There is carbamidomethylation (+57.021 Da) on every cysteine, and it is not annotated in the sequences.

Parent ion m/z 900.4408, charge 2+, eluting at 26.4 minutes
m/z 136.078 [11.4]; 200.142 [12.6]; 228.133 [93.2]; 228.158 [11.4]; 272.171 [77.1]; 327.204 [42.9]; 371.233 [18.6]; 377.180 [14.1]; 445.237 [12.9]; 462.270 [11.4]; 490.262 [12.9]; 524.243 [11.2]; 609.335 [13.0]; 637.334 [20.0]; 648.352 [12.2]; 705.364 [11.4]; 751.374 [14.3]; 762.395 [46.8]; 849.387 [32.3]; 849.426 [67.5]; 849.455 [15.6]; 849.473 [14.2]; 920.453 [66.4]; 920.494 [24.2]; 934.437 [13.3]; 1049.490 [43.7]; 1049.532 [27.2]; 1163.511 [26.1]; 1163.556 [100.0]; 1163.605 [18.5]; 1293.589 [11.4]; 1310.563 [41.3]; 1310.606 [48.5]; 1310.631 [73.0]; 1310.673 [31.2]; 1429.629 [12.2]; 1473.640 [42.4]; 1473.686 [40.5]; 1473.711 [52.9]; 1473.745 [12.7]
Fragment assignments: 272.171 -> y2 +PR; 648.352 -> y5 +NYV; 705.364 -> y6 +G; 762.395 -> y7 +G; 849.426 -> y8 +S; 920.453 -> y9 +A; 1049.490 -> y10 +E; 1163.556 -> y11 +N; 1310.606 -> y12 +F; 1473.686 -> y13 +Y; 228.133 -> b2 +IN; 327.204 -> b3 +V; 490.262 -> b4 +Y; 637.334 -> b5 +F; 751.374 -> b6 +N; 1429.629 -> b13; 1293.589 -> y12-NH3; 934.437 -> b8-NH3; 200.142 -> a2; 462.270 -> a4; 609.335 -> a5; 377.180 -> internal NVY; 136.078 -> Imm-Y
Suggested sequence: INVYFNEASGGNYVPR
ID confidence: 0.99
Also possible: n/a
Modified residues: none | Formula: C81H118N22O25 | Theoretical neutral mass: 1798.8638 Da | Precursor mass error: +1.8 ppm | Intensity explained: 63% | Backbone bonds with an ion: 12 of 15 | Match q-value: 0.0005

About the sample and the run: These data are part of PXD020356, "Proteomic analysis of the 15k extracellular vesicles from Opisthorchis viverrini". The biological material was derived from Opisthorchis viverrini. Sample details: material: extracellular vesicles pelleting at 15,000 g (microvesicles); extract: EV cargo (luminal) proteins. The sample was digested using trypsin. The mass spectrometer was TripleTOF 6600.